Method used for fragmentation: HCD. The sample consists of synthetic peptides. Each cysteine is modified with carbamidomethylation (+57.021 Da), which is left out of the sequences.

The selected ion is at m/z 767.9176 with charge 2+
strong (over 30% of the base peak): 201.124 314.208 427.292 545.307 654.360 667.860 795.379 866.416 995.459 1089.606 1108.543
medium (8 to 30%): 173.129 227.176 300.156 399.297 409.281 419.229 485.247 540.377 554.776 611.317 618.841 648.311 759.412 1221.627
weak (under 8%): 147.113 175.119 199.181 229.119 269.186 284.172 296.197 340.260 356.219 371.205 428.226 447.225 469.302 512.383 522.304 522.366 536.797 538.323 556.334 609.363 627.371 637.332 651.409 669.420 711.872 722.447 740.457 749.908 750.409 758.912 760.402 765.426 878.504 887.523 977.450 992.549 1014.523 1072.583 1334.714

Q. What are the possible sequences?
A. SILIIEAFYGGSHK
P(correct): 0.99

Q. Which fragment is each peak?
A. y1 147.113; a2 173.129; int. IL-28 199.181; b2 201.124; int. IL 227.176; y2 284.172; b3-18 296.197; b3 314.208; int. ILI 340.260; int. IIE 356.219; y3 371.205; a4 399.297; b4-18 409.281; b4 427.292; y4 428.226; int. LIIE 469.302; y5 485.247; a5 512.383; b5-18 522.366; b5 540.377; y10^2+ 554.776; y11^2+ 611.317; y6 648.311; b6-18 651.409; y12^2+ 667.860; b6 669.420; b7-18 722.447; b7 740.457; precursor-18^2+ 758.912; y7 795.379; y8 866.416; b8 887.523; y9-18 977.450; y9 995.459; b10-18 1089.606; y10 1108.543; y11 1221.627; y12 1334.714

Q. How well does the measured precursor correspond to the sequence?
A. Since the calculated m/z is 767.9168, the error works out to +1.0 ppm.

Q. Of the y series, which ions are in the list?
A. y1, y2, y3, y4, y5, y6, y7, y8, y9, y10, y11 and y12.

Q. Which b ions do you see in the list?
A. b2, b3, b4, b5, b6, b7 and b8.